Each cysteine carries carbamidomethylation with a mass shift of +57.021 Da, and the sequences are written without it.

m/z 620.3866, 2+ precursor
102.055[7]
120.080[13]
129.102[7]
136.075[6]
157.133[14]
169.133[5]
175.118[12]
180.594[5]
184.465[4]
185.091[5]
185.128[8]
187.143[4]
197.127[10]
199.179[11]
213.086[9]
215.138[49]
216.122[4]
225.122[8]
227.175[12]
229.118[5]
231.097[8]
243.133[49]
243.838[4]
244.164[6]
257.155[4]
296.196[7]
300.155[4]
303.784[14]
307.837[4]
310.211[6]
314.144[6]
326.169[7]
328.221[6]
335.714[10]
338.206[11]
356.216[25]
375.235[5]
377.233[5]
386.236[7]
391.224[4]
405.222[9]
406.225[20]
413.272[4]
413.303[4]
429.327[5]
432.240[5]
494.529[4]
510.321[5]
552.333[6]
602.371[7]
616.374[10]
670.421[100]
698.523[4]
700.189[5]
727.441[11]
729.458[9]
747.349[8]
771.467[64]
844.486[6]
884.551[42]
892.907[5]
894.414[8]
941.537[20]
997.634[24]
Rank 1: ELLLTPVVISR
Confidence: secure, 99%
Mods: none; Chemical formula: C57H102N14O16; Mass error: -0.9 ppm; Explained intensity: 61%; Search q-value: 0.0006; Neutral mass: 1238.759 Da
Assigned peaks:
102.055[7] = a(1)
120.080[13] = unassigned
129.102[7] = unassigned
136.075[6] = unassigned
157.133[14] = unassigned
169.133[5] = int(PV-CO)
175.118[12] = y(1)
180.594[5] = unassigned
184.465[4] = unassigned
185.091[5] = unassigned
185.128[8] = unassigned
187.143[4] = unassigned
197.127[10] = int(PV)
199.179[11] = int(LL-CO)
213.086[9] = unassigned
215.138[49] = a(2)
216.122[4] = unassigned
225.122[8] = b(2)-H2O
227.175[12] = int(LL)
229.118[5] = unassigned
231.097[8] = unassigned
243.133[49] = b(2)
243.838[4] = unassigned
244.164[6] = unassigned
257.155[4] = unassigned
296.196[7] = int(PVV)
300.155[4] = unassigned
303.784[14] = unassigned
307.837[4] = unassigned
310.211[6] = unassigned
314.144[6] = unassigned
326.169[7] = unassigned
328.221[6] = a(3)
335.714[10] = y(6)++
338.206[11] = b(3)-H2O
356.216[25] = b(3)
375.235[5] = y(3)
377.233[5] = y(7)-H2O++
386.236[7] = y(7)++
391.224[4] = unassigned
405.222[9] = unassigned
406.225[20] = unassigned
413.272[4] = unassigned
413.303[4] = unassigned
429.327[5] = unassigned
432.240[5] = unassigned
494.529[4] = unassigned
510.321[5] = unassigned
552.333[6] = b(5)-H2O
602.371[7] = unassigned
616.374[10] = unassigned
670.421[100] = y(6)
698.523[4] = unassigned
700.189[5] = unassigned
727.441[11] = unassigned
729.458[9] = unassigned
747.349[8] = unassigned
771.467[64] = y(7)
844.486[6] = unassigned
884.551[42] = y(8)
892.907[5] = unassigned
894.414[8] = unassigned
941.537[20] = unassigned
997.634[24] = y(9)

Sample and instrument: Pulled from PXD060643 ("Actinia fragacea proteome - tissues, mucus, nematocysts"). The material is from Actinia fragacea. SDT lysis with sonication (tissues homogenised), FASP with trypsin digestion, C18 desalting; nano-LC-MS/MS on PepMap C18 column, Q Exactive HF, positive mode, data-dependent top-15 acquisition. Sample details: extract: SDT buffer protein extract, trypsin digest. Protease: trypsin. How were the spectra acquired? On Q Exactive HF, using HCD.